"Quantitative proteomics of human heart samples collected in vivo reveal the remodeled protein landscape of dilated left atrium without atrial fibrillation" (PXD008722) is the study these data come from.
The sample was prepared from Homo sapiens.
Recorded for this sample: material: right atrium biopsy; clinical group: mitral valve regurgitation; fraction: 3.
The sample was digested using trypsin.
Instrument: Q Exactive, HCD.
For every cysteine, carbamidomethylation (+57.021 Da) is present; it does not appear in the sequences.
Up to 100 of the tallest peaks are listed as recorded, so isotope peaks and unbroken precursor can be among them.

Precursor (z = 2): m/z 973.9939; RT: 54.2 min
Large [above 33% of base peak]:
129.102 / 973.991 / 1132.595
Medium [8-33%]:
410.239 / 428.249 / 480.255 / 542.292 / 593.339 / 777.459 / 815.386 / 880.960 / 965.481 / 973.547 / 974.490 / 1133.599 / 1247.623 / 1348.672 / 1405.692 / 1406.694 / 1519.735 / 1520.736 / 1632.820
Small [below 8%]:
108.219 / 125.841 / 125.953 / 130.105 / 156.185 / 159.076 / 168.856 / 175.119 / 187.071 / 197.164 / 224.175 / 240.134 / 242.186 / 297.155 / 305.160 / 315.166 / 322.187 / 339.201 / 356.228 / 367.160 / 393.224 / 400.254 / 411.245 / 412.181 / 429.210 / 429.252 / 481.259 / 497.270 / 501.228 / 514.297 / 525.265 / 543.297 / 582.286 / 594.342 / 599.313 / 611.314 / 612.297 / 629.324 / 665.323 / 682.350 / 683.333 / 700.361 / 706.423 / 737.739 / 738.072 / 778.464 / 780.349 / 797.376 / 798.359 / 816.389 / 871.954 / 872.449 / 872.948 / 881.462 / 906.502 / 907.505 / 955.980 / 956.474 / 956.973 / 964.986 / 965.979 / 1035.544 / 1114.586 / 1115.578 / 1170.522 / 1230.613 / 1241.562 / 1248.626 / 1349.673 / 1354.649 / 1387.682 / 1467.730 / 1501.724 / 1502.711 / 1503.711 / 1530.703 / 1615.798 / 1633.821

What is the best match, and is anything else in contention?
1. GEKLNGTDPEEAILSAFR (very high, 99%)

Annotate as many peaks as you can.
y1 175.12, y2 322.19, y3 393.22, y4 480.26, y5 593.34, y6 706.42, y7 777.46, y8 906.50, y9 1035.54, y10 1132.60, y11 1247.62, y12 1348.67, y13 1405.69, y14 1519.74, y15 1632.82, y16++ 880.96, b2 187.07, b3 315.17, b4 428.25, b5 542.29, b6 599.31, b7 700.36, b8 815.39, b11 1170.52, b12 1241.56, b13 1354.65, b14 1467.73, y2-NH3 305.16, y10-H2O 1114.59, y13-H2O 1387.68, y14-H2O 1501.72, y14-NH3 1502.71, y15-NH3 1615.80, y16-H2O++ 871.95, y16-NH3++ 872.45, b3-H2O 297.16, b4-H2O 410.24, b5-NH3 525.27, b6-NH3 582.29, b7-H2O 682.35, b7-NH3 683.33, b8-H2O 797.38, b8-NH3 798.36, a2 159.08, a4 400.25, a5 514.30, p-H2O++ 964.99, p-NH3++ 965.48, p++ 973.99, KL internal 242.19, KLN internal 356.23, b4-H2O M+1 411.25, b4 M+1 429.25, y4 M+1 481.26, b5 M+1 543.30, y5 M+1 594.34, y7 M+1 778.46, b8 M+1 816.39, y16-NH3++ M+1 872.95, y16++ M+1 881.46, y8 M+1 907.51, p-NH3++ M+1 965.98, p++ M+1 974.49, y10 M+1 1133.60, y11 M+1 1248.63, y12 M+1 1349.67, y13 M+1 1406.69, y14-NH3 M+1 1503.71, y14 M+1 1520.74, y15 M+1 1633.82

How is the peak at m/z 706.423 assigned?
That's y6 at m/z 706.423, in other words the last 6 residues (ILSAFR), charge 1+.

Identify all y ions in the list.
y1, y2, y3, y4, y5, y6, y7, y8, y9, y10, y11, y12, y13, y14, y15 and y16.

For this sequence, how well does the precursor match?
Theoretical m/z = 973.9945, thus error = -0.7 ppm.

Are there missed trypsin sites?
1, C-terminal to K3.